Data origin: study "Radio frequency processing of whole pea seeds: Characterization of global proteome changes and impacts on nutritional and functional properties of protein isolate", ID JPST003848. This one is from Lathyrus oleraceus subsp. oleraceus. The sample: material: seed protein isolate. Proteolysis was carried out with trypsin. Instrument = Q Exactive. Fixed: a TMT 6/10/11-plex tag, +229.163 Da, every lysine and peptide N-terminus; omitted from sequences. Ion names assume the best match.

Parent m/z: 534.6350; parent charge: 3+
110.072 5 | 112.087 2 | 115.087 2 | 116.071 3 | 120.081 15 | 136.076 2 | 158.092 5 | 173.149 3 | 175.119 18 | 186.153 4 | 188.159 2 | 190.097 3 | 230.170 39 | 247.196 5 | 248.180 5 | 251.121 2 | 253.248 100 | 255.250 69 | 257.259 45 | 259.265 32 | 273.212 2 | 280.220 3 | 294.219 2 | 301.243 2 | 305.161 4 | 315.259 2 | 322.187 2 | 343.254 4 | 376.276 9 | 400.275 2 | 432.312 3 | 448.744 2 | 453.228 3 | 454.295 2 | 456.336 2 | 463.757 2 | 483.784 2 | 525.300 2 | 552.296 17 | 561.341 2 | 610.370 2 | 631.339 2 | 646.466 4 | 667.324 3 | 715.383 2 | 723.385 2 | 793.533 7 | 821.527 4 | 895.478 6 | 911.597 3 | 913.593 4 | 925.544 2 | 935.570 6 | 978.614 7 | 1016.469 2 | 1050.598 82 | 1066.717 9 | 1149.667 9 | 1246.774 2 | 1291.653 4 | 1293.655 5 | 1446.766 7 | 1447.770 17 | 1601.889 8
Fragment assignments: y1+ +R (175.119); y2+ +F (322.187); y3+ +M (453.228); y4+ +V (552.296); y5+ +D (667.324); b1++ +K (294.219); b3+ +SF (821.527); b4+ +N (935.570); b5+ +D (1050.598); b6+ +V (1149.667); y1-NH3+ (158.092); y2-NH3+ (305.161); a2+ (646.466); a3+ (793.533); prec+ (1601.889); immonium R-NH3 (112.087); immonium F (120.081); cleaved tag (230.170)
Best hit: KSFNDVMFR
Confidence: confident, 99%
Calculated mass: 1600.8801 Da; Mass error: +1.9 ppm; Backbone bonds with an ion: 7 of 8; Precursor neutral mass: 1600.883 Da; Order not fixed by the main ion series: S2-F3